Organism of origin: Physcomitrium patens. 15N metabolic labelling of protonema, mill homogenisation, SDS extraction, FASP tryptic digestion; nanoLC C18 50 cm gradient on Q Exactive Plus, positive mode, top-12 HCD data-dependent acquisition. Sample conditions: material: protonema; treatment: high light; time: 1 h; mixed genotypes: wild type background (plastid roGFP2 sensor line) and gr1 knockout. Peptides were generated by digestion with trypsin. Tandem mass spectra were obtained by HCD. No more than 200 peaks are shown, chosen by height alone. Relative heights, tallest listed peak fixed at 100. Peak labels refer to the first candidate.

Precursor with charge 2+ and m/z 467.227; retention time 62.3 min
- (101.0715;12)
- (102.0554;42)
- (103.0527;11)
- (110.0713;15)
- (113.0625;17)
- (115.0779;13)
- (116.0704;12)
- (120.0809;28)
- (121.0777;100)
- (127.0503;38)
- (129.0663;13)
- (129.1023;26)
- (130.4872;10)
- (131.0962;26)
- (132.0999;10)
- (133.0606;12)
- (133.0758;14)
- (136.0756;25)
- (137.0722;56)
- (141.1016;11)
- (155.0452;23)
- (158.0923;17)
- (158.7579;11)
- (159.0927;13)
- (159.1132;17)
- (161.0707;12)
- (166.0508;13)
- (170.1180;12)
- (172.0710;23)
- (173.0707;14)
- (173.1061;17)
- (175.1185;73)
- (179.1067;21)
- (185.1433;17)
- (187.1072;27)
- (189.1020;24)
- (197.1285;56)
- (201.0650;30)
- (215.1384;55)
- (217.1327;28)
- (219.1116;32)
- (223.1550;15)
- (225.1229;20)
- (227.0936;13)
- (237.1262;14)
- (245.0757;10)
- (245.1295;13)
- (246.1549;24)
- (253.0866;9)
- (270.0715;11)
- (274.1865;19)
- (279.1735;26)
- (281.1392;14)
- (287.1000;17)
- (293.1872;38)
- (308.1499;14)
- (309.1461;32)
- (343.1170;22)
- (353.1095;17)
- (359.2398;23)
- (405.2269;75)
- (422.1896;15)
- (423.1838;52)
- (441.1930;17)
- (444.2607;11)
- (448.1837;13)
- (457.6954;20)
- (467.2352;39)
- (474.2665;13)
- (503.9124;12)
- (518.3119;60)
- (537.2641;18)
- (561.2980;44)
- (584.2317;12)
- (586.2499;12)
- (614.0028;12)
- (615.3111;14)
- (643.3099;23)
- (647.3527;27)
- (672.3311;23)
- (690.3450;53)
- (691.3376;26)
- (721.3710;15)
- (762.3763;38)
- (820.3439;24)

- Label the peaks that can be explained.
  [(175.12, "y_1 +R"), (274.19, "y_2 +V"), (405.23, "y_3 +M"), (518.31, "y_4 +I"), (647.35, "y_5 +E"), (762.38, "y_6 +D"), (172.07, "b_2 +GN"), (287.10, "b_3 +D"), (158.09, "y_1-NH3"), (155.05, "b_2-NH3"), (270.07, "b_3-NH3"), (102.06, "immonium E")]

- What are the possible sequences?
  GNDEIMVR
Est. probability: 99%

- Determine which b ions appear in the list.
  b2 and b3.

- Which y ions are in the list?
  y1, y2, y3, y4, y5 and y6.

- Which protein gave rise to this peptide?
  aconitate hydratase (LOC112292402, A0A2K1JEJ8), residues 847 to 854 (other genes whose proteins hold it: 1).

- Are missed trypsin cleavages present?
  There are none.